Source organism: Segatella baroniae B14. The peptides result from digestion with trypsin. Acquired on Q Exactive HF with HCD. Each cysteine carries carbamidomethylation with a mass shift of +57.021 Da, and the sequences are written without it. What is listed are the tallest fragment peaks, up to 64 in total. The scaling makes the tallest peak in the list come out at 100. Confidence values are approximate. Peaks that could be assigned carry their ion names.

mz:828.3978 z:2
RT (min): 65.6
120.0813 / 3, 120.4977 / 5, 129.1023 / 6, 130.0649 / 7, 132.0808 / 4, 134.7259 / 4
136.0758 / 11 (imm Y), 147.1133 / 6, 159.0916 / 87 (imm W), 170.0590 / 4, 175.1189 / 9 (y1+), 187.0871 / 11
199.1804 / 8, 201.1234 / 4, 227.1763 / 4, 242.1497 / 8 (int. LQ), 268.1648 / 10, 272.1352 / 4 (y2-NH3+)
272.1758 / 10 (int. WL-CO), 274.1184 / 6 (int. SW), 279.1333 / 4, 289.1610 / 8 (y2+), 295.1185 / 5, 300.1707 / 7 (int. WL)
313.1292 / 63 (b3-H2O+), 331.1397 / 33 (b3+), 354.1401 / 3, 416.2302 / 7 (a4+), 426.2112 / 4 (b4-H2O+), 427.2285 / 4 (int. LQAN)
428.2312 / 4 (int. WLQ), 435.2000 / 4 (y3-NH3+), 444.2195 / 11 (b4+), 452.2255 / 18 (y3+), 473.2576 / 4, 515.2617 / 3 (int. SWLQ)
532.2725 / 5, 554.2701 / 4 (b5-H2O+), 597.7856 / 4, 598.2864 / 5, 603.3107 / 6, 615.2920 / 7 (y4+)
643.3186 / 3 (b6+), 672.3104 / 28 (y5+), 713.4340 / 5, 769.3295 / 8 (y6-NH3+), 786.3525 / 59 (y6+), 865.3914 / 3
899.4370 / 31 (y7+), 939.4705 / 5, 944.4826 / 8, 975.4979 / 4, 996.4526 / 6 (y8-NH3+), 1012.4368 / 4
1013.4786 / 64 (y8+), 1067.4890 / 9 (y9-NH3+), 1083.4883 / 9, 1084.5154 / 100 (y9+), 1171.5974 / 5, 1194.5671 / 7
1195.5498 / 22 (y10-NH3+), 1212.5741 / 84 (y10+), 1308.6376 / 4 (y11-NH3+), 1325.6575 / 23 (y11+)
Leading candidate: GSWLQANINGYYNR
Assignment confidence: secure, 99%
Modified residues: none | Elemental formula: C74H106N22O22 | Calculated mass: 1654.7852 Da | Mass error: -2.5 ppm | From protein: Uncharacterized protein (PBR_1849, D8DUU6) | Taxon: Segatella baroniae | Neutral mass: 1654.781 Da